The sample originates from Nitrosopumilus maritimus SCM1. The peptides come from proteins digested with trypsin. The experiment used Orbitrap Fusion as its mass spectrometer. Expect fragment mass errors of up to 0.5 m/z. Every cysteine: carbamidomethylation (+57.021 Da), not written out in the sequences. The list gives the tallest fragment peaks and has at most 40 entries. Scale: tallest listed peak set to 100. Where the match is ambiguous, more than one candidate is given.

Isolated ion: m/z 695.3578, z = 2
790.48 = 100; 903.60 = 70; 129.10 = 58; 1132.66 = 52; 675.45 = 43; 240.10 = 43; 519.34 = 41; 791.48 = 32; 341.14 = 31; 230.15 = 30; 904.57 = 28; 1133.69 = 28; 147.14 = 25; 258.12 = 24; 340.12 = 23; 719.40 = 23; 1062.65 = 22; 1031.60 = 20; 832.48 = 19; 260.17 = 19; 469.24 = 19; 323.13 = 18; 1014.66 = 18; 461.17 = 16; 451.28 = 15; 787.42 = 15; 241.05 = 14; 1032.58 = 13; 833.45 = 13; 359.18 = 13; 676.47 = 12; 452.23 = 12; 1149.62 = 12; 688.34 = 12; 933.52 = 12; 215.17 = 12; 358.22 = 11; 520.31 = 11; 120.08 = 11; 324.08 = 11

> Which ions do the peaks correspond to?
y(7) (790.48) | y(8) (903.60) | y(1)-18 (129.10) | y(10) (1132.66) | y(6) (675.45) | b(2)-18 (240.10) | y(4) (519.34) | y(7) isotope (791.48) | b(3)-18 (341.14) | a(2) (230.15) | y(8) isotope (904.57) | y(10) isotope (1133.69) | y(1) (147.14) | b(2) (258.12) | y(9) (1031.60) | y(2) (260.17) | b(4)-18 (469.24) | y(9) isotope (1032.58) | b(3) (359.18) | y(6) isotope (676.47) | y(4) isotope (520.31)

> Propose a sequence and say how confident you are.
1) EQTQIDGVCVLK, probability 99%

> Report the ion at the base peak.
Peak m/z 790.48 -> y(7): the last 7 residues (DGVCVLK), charge 1+.

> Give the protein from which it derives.
Glucose-1-phosphate thymidyltransferase (Nmar_0124, A9A1Q3), residues 247 to 258.